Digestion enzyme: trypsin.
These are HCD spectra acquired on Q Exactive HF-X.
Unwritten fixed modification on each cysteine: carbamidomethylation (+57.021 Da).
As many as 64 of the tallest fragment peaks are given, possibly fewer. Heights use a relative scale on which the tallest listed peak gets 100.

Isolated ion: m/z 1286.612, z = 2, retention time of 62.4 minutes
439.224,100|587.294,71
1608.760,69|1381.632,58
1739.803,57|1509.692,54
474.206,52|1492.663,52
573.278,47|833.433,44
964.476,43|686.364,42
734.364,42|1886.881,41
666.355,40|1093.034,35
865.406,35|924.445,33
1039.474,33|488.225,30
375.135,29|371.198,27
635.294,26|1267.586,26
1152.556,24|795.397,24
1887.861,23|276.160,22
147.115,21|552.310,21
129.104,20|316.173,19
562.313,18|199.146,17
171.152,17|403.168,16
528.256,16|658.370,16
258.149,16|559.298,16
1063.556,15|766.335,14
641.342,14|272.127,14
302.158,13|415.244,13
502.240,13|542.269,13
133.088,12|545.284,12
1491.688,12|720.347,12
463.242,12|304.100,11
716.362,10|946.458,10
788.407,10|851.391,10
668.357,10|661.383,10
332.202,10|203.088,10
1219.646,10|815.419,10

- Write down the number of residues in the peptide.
  Residues: 22.

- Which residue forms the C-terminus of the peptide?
  The residue is lysine (K).

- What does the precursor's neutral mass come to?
  From (m/z − 1.00728) × 2 we get 2571.209 Da.

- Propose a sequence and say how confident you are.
  VVGDMALFMVQNDLDEENIYEK
Match confidence: fairly confident, 90%

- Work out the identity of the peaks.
  129.104: y_1-H2O+
147.115: y_1+
171.152: a_2+
199.146: b_2+
203.088: internal MA
258.149: y_2-H2O+
272.127: internal VGD
276.160: y_2+
304.100: internal GDM
316.173: internal MAL
332.202: internal ALF
371.198: b_4+
403.168: internal VGDM
439.224: y_3+
463.242: internal MALF
502.240: b_5+
545.284: a_6+
552.310: y_4+
573.278: b_6+
658.370: a_7+
666.355: y_5+
668.357: b_7-H2O+
686.364: b_7+
795.397: y_6+
815.419: b_8-H2O+
833.433: b_8+
924.445: y_7+
946.458: b_9-H2O+
964.476: b_9+
1039.474: y_8+
1063.556: b_10+
1152.556: y_9+
1267.586: y_10+
1381.632: y_11+
1491.688: y_12-H2O+
1492.663: y_12-NH3+
1509.692: y_12+
1608.760: y_13+
1739.803: y_14+
1886.881: y_15+

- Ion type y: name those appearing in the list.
  y1, y2, y3, y4, y5, y6, y7, y8, y9, y10, y11, y12, y13, y14 and y15.

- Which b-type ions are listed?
  b2, b4, b5, b6, b7, b8, b9 and b10.

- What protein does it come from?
  Pyruvate carboxylase (CNY62_02285, A0A1D2LTM3, Brochothrix thermosphacta), residues 879 to 900; the same sequence is also encoded elsewhere (other genes: 1).

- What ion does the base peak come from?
  That's y_3+ at m/z 439.224, in other words the last 3 residues (YEK), charge 1+.